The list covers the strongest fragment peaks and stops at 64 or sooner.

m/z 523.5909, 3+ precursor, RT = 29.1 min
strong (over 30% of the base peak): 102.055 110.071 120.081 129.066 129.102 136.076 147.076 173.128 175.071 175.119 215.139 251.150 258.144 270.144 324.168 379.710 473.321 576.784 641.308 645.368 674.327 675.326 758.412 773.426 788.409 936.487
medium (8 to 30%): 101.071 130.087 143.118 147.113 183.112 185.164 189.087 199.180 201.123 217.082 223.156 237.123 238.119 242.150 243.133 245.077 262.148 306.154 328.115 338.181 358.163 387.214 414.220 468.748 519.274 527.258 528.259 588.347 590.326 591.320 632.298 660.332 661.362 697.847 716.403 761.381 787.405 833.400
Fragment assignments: y1 (175.119), y4 (473.321), y5 (588.347), y6 (645.368), y7 (716.403), y8 (773.426), y8++ (387.214), y9 (936.487), y9++ (468.748), y10++ (519.274), y11++ (576.784), y12++ (641.308), y13++ (697.847), b2 (175.071), y12-H2O++ (632.298), b3-H2O (270.144), a2 (147.076), internal LED (358.163), immonium E (102.055), immonium Y (136.076)
Match: SSLEDTYGAGDGLKR (99%)
Molecular formula: C65H105N19O26 | Calculated monoisotopic mass: 1567.7478 Da | Matched intensity: 41% | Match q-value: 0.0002 | From protein: IQ motif and SEC7 domain-containing protein 2 (Iqsec2, Q5DU25) | Residues: 1113-1127 | Neutral mass: 1567.751 Da | Residues whose order the peaks leave open: G12-K14
Apparently also in the isolation window: SGIIFAGHDK/2 at m/z 522.78, with y1 (147.113), b3 (258.144), y5 (527.258), y6 (674.327), y7 (787.405)

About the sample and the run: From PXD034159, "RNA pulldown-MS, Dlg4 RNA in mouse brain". organism=Mus musculus. Experimental condition: material: brain lysate; extract: RNA pulldown eluate (biotin elution). The peptides come from proteins digested with trypsin. Tandem mass spectra were obtained on Q Exactive HF.